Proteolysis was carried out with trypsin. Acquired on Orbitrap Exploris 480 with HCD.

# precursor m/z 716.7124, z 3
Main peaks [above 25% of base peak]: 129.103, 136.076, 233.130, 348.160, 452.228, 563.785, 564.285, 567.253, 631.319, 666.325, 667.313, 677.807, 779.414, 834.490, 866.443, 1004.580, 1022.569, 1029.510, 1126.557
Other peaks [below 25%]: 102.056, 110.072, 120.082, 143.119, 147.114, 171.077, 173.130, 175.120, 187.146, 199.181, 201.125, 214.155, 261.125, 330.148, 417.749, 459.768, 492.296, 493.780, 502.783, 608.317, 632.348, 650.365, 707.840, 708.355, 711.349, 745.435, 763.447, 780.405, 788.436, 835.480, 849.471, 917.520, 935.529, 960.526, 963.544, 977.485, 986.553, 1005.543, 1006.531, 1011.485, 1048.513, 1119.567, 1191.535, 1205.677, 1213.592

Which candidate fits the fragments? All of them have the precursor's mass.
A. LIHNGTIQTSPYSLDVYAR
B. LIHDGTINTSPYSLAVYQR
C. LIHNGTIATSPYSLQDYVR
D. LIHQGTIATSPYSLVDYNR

D. Count of matched b and y ions: 1 for A, 1 for B, 1 for C and 17 for D.

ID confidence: secure, 99%
Peak assignments: 175.120 is y1, 452.228 is y3, 567.253 is y4, 666.325 is y5, 779.414 is y6, 866.443 is y7, 1029.510 is y8, 1126.557 is y9, 563.785 is y9^2+, 1213.592 is y10, 492.296 is b4, 650.365 is b6, 763.447 is b7, 834.490 is b8, 417.749 is b8^2+, 935.529 is b9, 1022.569 is b10, 1011.485 is y8-H2O, 632.348 is b6-H2O, 745.435 is b7-H2O, 917.520 is b9-H2O, 1005.543 is b10-NH3, 502.783 is b10-H2O^2+, 199.181 is a2, 173.130 is internal SL-CO, 201.125 is internal SL, 233.130 is internal PY-CO, 261.125 is internal PY, 330.148 is internal SPY-H2O, 348.160 is internal SPY, 110.072 is imm H, 136.076 is imm Y, 564.285 is y9^2+ isotope